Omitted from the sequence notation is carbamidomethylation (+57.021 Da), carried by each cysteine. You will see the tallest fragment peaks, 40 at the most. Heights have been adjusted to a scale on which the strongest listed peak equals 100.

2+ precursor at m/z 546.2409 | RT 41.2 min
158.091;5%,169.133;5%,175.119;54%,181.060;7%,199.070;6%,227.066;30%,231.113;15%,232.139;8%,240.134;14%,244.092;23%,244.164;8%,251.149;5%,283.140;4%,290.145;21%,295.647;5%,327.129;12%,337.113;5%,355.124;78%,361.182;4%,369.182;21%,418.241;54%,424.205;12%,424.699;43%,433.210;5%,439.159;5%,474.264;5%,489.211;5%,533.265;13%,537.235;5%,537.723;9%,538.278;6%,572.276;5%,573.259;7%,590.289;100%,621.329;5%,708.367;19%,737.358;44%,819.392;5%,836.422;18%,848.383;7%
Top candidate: (-17.03)-QDQFGDKDR (near certain)
Modified residues: cyclisation to pyroglutamate on the N-terminus | Monoisotopic mass: 1090.4680 Da | Precursor mass error: -0.6 ppm | Bonds covered: 7 of 8 | From protein: 2-oxoglutarate dehydrogenase E1 component (sucA, Q5LXC7) | Taxon: Ruegeria pomeroyi | Neutral mass: 1090.467 Da
Identified fragments: {"175.12": "y1+", "290.15": "y2+", "418.24": "y3+", "533.27": "y4+", "590.29": "y5+", "295.65": "y5++", "737.36": "y6+", "369.18": "y6++", "433.21": "y7++", "227.07": "b2+", "355.12": "b3+", "158.09": "y1-NH3+", "572.28": "y5-H2O+", "573.26": "y5-NH3+", "848.38": "y7-NH3+", "424.21": "y7-H2O++", "424.70": "y7-NH3++", "337.11": "b3-H2O+", "199.07": "a2+", "327.13": "a3+", "537.24": "prec-H2O++", "537.72": "prec-NH3++", "244.09": "internal-DQ"}

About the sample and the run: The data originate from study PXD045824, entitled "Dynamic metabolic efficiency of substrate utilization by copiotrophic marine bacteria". Organisms in this study: Alteromonas macleodii and Ruegeria pomeroyi DSS-3. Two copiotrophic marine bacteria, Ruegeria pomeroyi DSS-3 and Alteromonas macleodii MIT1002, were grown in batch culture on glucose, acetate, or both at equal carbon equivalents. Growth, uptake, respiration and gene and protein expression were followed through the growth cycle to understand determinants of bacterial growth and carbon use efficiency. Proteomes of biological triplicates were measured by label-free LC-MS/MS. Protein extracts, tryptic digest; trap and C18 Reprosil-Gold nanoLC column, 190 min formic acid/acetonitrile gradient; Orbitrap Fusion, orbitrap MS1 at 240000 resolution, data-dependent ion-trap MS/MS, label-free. Experimental condition: strain: DSS-3; material: cells; medium: acetate. Proteins were proteolysed with trypsin. Acquired on Orbitrap Fusion.